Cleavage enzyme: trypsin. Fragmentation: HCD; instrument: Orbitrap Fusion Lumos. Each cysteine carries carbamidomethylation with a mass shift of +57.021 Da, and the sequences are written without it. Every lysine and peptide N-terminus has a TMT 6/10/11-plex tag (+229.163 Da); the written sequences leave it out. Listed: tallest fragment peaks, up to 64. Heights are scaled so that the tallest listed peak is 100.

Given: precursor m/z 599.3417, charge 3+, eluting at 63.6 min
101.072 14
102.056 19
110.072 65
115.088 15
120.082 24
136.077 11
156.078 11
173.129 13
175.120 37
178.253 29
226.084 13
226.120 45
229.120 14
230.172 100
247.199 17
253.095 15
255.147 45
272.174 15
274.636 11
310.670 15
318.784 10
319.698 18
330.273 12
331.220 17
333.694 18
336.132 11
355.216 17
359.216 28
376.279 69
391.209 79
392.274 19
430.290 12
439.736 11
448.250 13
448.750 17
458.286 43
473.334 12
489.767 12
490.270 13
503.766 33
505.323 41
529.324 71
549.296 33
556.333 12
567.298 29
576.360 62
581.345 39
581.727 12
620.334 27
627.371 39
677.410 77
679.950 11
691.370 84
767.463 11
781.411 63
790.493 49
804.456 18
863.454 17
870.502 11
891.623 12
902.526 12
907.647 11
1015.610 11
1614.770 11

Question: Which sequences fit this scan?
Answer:
  EVAHDPQLTAEK, probability 99%

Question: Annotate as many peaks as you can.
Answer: 230.172 (intact tag), 391.209 (b_5++), 677.410 (y_4), 529.324 (b_3), 376.279 (y_1), 110.072 (immonium H), 781.411 (b_5), 576.360 (y_3), 790.493 (y_5), 226.120 (internal PQ), 458.286 (b_2), 505.323 (y_2), 503.766 (b_7++), 359.216 (b_1), 102.056 (immonium E), 333.694 (b_4++), 331.220 (a_1), 253.095 (internal HD), 101.072 (immonium Q), 430.290 (a_2), 1015.610 (y_7), 439.736 (b_6++)

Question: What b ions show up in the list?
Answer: b1, b2, b3, b4, b5, b6 and b7.

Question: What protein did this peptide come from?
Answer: Uroporphyrinogen decarboxylase (URO-D) domain-containing protein (Dhaf_0534, B8FUV5), residues 46 to 57.

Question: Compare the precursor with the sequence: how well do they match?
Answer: Calculated m/z: 599.3367; error: +8.4 ppm.

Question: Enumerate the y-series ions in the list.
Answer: y1, y2, y3, y4, y5 and y7.